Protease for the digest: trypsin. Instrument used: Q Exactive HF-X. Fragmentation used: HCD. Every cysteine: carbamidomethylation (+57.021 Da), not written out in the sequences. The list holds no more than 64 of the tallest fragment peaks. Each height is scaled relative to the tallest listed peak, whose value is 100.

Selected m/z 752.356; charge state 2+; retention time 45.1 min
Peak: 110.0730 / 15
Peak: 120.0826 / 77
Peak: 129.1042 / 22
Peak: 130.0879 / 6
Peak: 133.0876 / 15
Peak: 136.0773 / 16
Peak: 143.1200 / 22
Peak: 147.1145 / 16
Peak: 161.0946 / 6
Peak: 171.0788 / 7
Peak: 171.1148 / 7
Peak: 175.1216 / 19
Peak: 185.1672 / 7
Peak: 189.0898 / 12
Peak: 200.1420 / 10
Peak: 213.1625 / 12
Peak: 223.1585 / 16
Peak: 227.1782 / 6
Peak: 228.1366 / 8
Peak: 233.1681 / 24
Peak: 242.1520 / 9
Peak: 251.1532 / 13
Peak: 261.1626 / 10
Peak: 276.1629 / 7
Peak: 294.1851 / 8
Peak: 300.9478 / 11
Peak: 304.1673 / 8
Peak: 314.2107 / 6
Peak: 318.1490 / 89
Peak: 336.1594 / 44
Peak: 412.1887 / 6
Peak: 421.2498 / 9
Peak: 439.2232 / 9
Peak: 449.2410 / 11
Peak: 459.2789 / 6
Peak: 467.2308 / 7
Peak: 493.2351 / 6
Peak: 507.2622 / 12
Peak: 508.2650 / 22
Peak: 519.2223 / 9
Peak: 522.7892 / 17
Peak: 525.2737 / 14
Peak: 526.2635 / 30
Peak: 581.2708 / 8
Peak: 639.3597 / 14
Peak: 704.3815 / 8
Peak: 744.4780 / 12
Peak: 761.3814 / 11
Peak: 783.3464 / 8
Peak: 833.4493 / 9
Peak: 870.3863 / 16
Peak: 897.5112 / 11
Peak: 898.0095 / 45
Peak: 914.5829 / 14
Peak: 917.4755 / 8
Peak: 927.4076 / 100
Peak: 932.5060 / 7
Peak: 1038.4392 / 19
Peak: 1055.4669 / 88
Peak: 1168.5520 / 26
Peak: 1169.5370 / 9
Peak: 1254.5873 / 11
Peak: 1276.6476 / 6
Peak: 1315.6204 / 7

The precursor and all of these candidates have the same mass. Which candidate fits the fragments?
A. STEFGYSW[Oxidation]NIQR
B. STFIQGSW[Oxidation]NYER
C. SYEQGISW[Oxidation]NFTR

Choose B, STFIQGSW[Oxidation]NYER.

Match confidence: 90%
Peak assignments: 120.0826 = imm(F) | 136.0773 = imm(Y) | 161.0946 = a_2 | 171.0788 = b_2-18 | 175.1216 = y_1 | 189.0898 = b_2 | 233.1681 = int. FI-28 | 242.1520 = int. IQ | 261.1626 = int. FI | 304.1673 = y_2 | 318.1490 = b_3-18 | 336.1594 = b_3 | 421.2498 = a_4 | 449.2410 = b_4 | 467.2308 = y_3 | 581.2708 = y_4 | 783.3464 = y_5 | 870.3863 = y_6 | 927.4076 = y_7 | 1038.4392 = y_8-17 | 1055.4669 = y_8 | 1168.5520 = y_9 | 1315.6204 = y_10